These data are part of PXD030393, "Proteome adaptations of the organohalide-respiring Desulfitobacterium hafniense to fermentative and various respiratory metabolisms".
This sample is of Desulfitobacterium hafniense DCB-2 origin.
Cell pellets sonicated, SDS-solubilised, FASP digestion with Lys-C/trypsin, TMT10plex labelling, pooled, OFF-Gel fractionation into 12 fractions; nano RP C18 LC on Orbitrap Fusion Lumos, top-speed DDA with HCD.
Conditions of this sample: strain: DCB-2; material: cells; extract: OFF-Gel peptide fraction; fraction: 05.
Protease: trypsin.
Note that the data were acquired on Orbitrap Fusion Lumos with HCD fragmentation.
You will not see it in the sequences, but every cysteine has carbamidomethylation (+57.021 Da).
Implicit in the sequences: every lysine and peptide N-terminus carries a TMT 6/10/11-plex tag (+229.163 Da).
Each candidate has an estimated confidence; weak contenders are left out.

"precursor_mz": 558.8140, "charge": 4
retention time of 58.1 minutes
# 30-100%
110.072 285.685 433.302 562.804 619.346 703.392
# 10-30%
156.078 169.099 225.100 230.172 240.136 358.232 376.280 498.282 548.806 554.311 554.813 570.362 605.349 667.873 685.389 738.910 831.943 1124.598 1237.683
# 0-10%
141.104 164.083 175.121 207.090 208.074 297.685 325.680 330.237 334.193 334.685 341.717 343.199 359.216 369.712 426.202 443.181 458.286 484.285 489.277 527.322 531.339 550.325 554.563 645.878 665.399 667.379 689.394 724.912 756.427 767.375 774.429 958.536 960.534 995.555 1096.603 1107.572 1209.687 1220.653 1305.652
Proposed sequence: QPARPSEEIPAAAN[Deamidated]HGK
Match confidence: 99%
Next best: none found
PTMs: deamidation on N14
Calculated monoisotopic mass: 2231.2064 Da
Mass error: +9.2 ppm
Matched intensity: 78%
Bonds covered: 12 of 16
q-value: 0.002
Source protein: Polymer-forming cytoskeletal protein (Dhaf_4436, B8FVN9)
Residues: 127-143
Protein's organism: Desulfitobacterium hafniense
Measured neutral mass: 2231.227 Da
Ions assigned:
imm. H 110.072
int. PA-CO 141.104
int. PA 169.099
intact tag 230.172
int. PAA 240.136
y3 2+ 285.685
a1 330.237
y4-NH3 2+ 334.685
b4 2+ 341.717
y4 2+ 343.199
b1 358.232
y1 376.280
int. PAAAN[Deamidated] 426.202
y2 433.302
int. PSEE 443.181
b7-H2O 2+ 489.277
b7 2+ 498.282
precursor-H2O 4+ 554.311
precursor-NH3 4+ 554.563
b8 2+ 562.804
y3 570.362
b9 2+ 619.346
b4-NH3 665.399
y4-H2O 667.379
b10 2+ 667.873
y4 685.389
b11 2+ 703.392
b12 2+ 738.910
y5 756.427
b13 2+ 774.429
b14 2+ 831.943
b7 995.555
a8 1096.603
b8-NH3 1107.572
b8 1124.598
a9 1209.687
b9-NH3 1220.653
b9 1237.683